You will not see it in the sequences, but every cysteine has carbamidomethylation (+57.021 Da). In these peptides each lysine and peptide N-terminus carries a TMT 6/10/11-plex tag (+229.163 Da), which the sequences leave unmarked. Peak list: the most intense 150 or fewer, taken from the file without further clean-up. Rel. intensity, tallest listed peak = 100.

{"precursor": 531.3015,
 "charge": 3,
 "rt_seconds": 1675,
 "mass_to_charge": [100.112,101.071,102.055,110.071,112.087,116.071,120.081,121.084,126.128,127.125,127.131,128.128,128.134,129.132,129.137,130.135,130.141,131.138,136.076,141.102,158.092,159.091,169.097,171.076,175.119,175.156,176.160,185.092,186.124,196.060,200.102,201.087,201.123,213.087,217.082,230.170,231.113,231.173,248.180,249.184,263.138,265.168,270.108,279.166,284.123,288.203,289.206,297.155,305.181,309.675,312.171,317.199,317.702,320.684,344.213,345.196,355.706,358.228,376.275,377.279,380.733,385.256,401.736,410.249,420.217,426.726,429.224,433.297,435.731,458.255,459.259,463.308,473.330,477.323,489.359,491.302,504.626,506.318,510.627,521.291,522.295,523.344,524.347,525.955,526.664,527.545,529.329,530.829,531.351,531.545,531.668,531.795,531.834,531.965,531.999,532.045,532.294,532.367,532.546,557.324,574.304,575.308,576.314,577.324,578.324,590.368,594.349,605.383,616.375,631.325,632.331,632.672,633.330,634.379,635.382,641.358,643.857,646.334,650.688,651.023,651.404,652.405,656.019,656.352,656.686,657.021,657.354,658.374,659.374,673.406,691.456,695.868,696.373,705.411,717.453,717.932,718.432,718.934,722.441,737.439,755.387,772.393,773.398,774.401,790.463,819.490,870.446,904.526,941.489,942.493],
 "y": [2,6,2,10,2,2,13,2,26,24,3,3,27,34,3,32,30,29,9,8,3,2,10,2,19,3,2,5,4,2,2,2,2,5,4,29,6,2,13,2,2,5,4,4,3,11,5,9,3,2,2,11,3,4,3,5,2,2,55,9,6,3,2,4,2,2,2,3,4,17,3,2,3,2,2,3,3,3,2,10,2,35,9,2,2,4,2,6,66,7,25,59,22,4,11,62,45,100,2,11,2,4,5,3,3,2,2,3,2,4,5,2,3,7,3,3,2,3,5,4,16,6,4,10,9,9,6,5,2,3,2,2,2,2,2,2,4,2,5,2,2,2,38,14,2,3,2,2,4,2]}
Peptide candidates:
#1 NNVTDPAQFK 0.99
Theoretical neutral mass: 1590.8772 Da; Precursor mass error: +3.5 ppm; Explained intensity: 41%; Protein's organism: Oceanidesulfovibrio marinus; Precursor neutral mass: 1590.883 Da
Ion assignments: Q immonium = 101.071, F immonium = 120.081, F immonium 13C = 121.084, tag reporter = 126.128, tag reporter = 127.125, tag reporter = 127.131, tag reporter = 128.128, tag reporter = 128.134, tag reporter = 129.132, tag reporter = 129.137, tag reporter = 130.135, tag reporter = 130.141, tag reporter = 131.138, tag ion = 230.170, tag ion 13C = 231.173, DPA internal = 284.123, PAQ internal = 297.155, b_1 = 344.213, y_1 = 376.275, y_1 13C = 377.279, y_5-NH3++ = 401.736, y_5++ = 410.249, b_2 = 458.255, b_2 13C = 459.259, y_2-NH3 = 506.318, y_2 = 523.344, y_2 13C = 524.347, a_3 = 529.329, b_3 = 557.324, y_3-NH3 = 634.379, y_3-NH3 13C = 635.382, y_3 = 651.404, y_3 13C = 652.405, b_4 = 658.374, b_4 13C = 659.374, y_4-NH3 = 705.411, y_4 = 722.441, b_5-H2O = 755.387, b_5 = 773.398, b_5 13C = 774.401, y_5 = 819.490, b_6 = 870.446, b_7 = 941.489, b_7 13C = 942.493

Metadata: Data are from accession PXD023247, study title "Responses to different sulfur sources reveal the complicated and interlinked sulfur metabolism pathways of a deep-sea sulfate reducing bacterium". Organism: Oceanidesulfovibrio marinus. Sample conditions: run type: fraction series; strain: CS1; material: cells. The digest was prepared with trypsin. Measured on Q Exactive Plus (HCD).